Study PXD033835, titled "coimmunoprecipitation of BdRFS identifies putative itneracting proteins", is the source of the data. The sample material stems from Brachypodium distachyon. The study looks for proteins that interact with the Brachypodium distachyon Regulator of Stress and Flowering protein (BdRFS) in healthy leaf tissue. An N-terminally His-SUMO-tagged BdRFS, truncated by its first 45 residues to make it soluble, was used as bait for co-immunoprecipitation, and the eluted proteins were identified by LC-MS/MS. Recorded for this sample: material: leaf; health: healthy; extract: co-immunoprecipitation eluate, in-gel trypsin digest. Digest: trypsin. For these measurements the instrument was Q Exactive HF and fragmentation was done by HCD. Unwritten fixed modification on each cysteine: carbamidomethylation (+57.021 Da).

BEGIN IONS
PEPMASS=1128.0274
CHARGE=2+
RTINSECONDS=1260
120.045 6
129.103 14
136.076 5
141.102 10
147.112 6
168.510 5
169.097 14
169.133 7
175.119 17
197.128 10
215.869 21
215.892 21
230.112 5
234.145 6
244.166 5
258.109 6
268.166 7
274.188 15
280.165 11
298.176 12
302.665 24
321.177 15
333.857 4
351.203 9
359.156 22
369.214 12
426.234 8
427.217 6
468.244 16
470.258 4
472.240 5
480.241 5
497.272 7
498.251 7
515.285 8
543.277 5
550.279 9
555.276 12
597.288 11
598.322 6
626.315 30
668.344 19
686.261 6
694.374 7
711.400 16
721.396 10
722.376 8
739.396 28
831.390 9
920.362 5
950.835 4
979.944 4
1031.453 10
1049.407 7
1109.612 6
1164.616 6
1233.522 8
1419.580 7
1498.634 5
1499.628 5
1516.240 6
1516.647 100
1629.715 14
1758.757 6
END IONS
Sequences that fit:
* APVTQQ(deam)LPGESDAEYAEFSSK [weak, 50%]
* APVTQ(deam)QLPGESDAEYAEFSSK [weak, 45%]
Source protein: NAD-dependent epimerase/dehydratase domain-containing protein (LOC100821428, I1IIN2)
Assignments, taking the likeliest candidate:
  1516.647 y14
  626.315 b6
  739.396 b7
  359.156 internal-TQQ(deam)
  711.400 a7
  468.244 y4
  321.177 y3
  169.097 b2
  1629.715 y15
  129.103 y1-H2O
  369.214 b4
  298.176 internal-PVT
  555.276 internal-PVTQQ(deam)
  597.288 y5
  280.165 internal-PVT-H2O
  141.102 a2
  197.128 internal-PV
  721.396 b7-H2O
  1031.453 y9
  831.390 y7
  351.203 b4-H2O
  1233.522 y11
  722.376 b7-NH3
  426.234 internal-PVTQ
  497.272 b5
  268.166 b3
  169.133 internal-PV-CO
  1419.580 y13
  147.112 y1
  1758.757 y16
  258.109 internal-QQ(deam)
  598.322 a6
  234.145 y2
  1499.628 y14-NH3
  1498.634 y14-H2O
  230.112 internal-TQ
  472.240 internal-TQQ(deam)L
  136.076 imm. Y
  480.241 b5-NH3